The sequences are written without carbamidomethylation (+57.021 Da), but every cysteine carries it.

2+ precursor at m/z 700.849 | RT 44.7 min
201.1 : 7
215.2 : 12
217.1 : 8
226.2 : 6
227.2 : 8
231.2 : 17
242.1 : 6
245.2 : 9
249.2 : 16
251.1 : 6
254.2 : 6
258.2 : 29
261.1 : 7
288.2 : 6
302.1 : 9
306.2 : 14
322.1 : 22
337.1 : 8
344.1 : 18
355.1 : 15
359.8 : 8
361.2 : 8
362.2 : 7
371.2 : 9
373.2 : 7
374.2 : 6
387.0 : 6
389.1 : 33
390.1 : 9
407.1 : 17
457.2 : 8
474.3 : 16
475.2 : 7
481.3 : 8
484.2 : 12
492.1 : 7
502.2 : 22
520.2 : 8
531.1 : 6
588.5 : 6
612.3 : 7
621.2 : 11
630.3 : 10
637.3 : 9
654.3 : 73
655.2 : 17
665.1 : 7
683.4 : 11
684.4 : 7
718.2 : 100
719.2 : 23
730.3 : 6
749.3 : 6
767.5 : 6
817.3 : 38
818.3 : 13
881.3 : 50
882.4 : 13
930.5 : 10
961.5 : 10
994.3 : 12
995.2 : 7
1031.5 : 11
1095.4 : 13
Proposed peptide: SAFTLYPAIDM[+15.9949]R
Confidence in the match: very strong, 99%
Elemental formula: C63H97N15O19S; Matched intensity: 43%; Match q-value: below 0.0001; Protein: 1-(5-phosphoribosyl)-5-[(5-phosphoribosylamino)methylideneamino] imidazole-4-carboxamide isomerase (hisA, O35006); Position in protein: 2-13; Protein's organism: Bacillus subtilis; Order not fixed by the main ion series: S1-F3, A8-D10, M11-R12
Peak annotations:
288.2  b3-H2O
306.2  b3
322.1  y2
359.8  y6^2+
389.1  b4-H2O
390.1  b4-H2O iso1
407.1  b4
492.1  a5
502.2  b5-H2O
520.2  b5
621.2  y5
665.1  b6-H2O
683.4  b6
718.2  y6
719.2  y6 iso1
881.3  y7
882.4  y7 iso1
994.3  y8
995.2  y8 iso1
1095.4  y9

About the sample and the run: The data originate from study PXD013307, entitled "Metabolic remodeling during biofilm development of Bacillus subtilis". The sample comes from Bacillus subtilis subsp. subtilis NCIB 3610 = ATCC 6051 = DSM 10. Sample conditions: strain: NCIB 3610; material: pellicle biofilm cells; time: 28 h. Protease: trypsin. Acquired with HCD fragmentation. Fragment m/z values are accurate only to about 0.5.